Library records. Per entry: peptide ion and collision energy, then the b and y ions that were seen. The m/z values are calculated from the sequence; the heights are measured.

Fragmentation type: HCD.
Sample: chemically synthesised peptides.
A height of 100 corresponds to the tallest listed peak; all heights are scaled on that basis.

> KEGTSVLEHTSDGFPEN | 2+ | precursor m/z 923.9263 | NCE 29
133.061,3 y1
262.103,3 y2
359.156,100 y3
506.225,6 y4
563.246,3 y5
602.314,5 b6
642.807,5 b12^2+
671.318,11 b13^2+
715.398,5 b7
744.852,26 b14^2+
793.378,9 b15^2+
844.441,9 b8
857.900,21 b16^2+
981.500,8 b9
1003.412,7 y9
1082.548,4 b10
1132.454,4 y10
1245.538,4 y11
1284.607,8 b12
1341.628,6 b13
1488.697,22 b14

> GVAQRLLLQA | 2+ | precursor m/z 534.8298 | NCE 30
157.097,22 b2
218.114,37 y2
228.134,6 b3
313.193,4 b6^2+
331.198,16 y3
356.193,2 b4
369.735,12 b7^2+
426.277,9 b8^2+
490.306,3 b9^2+
512.294,12 b5
625.378,19 b6
713.467,7 y6
738.462,80 b7
841.525,9 y7
851.546,100 b8
912.562,34 y8
979.605,4 b9

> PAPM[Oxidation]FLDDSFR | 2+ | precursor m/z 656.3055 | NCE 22
169.097,4 b2
572.261,100 y9^2+
607.779,4 y10^2+
899.426,2 y7
1143.514,8 y9